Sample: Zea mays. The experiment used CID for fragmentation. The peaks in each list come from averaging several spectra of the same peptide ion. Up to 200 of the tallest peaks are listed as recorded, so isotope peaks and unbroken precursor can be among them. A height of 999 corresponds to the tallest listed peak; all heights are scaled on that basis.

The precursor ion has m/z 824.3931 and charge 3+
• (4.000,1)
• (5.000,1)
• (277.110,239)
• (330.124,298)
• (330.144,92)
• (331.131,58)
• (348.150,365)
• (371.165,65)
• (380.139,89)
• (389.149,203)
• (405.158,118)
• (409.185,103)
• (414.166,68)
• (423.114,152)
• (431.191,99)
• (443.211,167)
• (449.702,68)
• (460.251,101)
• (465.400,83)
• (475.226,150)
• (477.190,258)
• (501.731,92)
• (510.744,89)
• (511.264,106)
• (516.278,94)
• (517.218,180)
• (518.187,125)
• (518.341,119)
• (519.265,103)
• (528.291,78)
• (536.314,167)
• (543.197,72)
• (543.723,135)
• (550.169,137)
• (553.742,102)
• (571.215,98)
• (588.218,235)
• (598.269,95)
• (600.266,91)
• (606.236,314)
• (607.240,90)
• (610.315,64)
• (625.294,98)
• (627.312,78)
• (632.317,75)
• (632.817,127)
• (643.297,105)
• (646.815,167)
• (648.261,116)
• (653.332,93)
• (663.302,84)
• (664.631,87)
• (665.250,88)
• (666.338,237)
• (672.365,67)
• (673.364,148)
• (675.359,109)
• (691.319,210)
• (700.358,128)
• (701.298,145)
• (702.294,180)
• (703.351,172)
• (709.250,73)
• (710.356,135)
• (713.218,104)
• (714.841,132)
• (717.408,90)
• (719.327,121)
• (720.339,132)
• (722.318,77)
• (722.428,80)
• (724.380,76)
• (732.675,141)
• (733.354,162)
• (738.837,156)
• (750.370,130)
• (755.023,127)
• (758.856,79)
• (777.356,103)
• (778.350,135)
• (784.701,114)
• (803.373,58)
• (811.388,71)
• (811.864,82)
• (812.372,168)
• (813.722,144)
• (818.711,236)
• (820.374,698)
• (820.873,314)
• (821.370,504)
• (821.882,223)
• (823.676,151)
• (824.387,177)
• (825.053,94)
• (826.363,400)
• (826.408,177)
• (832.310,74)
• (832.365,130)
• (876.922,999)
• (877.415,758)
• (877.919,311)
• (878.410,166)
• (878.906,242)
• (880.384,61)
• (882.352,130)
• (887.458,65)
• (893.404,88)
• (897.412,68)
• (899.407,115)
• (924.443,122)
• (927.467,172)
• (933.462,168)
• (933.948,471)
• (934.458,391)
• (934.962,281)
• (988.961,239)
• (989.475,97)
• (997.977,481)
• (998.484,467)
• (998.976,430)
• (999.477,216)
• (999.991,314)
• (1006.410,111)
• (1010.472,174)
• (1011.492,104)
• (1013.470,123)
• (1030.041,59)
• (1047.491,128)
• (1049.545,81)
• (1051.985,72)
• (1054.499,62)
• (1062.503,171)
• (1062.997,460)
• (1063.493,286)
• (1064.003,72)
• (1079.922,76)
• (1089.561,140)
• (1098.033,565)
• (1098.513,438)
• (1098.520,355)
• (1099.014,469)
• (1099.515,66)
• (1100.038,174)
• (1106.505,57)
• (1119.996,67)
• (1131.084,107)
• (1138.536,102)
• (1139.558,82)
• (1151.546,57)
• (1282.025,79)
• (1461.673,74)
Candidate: EFAEELLSDAVEQLAC[Carbamidomethyl]FDKEK (confident, 99%)
Modified residues: carbamidomethylation on C16
Bonds covered: 13 of 20
Residues whose order the peaks leave open: E1-F2, S8-E12, D18-K19, E20-K21
Interpreted peaks: 277.11 -> b(2)+; 330.12 -> internal-AEE; 330.14 -> b(3)-H2O+; 331.13 -> internal-AEE 13C; 348.15 -> b(3)+; 443.21 -> internal-AEEL; 477.19 -> b(4)+; 519.27 -> y(4)+; 588.22 -> b(5)-H2O+; 606.24 -> b(5)+; 607.24 -> b(5)+ 13C; 625.29 -> y(10)-H2O++; 666.34 -> y(5)+; 691.32 -> a(6)+; 701.30 -> b(6)-H2O+; 710.36 -> y(12)-H2O++; 719.33 -> b(6)+; 811.39 -> y(14)-H2O++; 811.86 -> y(14)-NH3++; 818.71 -> precursor-NH3+++; 820.37 -> y(14)++; 820.87 -> y(14)++ 13C; 821.37 -> y(14)++ 13C2; 821.88 -> y(14)++ 13C3; 824.39 -> precursor+++; 826.36 -> y(6)+; 876.92 -> y(15)++; 877.42 -> y(15)++ 13C; 877.92 -> y(15)++ 13C2; 878.41 -> y(15)++ 13C3; 880.38 -> y(7)-NH3+; 897.41 -> y(7)+; 924.44 -> y(16)-H2O++; 933.46 -> y(16)++; 988.96 -> y(17)-H2O++; 989.48 -> y(17)-NH3++; 997.98 -> y(17)++; 998.48 -> y(17)++ 13C; 998.98 -> y(17)++ 13C2; 999.48 -> y(17)++ 13C3; 1010.47 -> y(8)+; 1011.49 -> y(8)+ 13C; 1062.50 -> y(18)++; 1098.03 -> y(19)++; 1098.51 -> b(19)++; 1098.52 -> y(19)++ 13C; 1099.01 -> y(19)++ 13C2; 1099.52 -> y(19)++ 13C3; 1138.54 -> y(9)+; 1139.56 -> y(9)+ 13C; 1461.67 -> b(13)+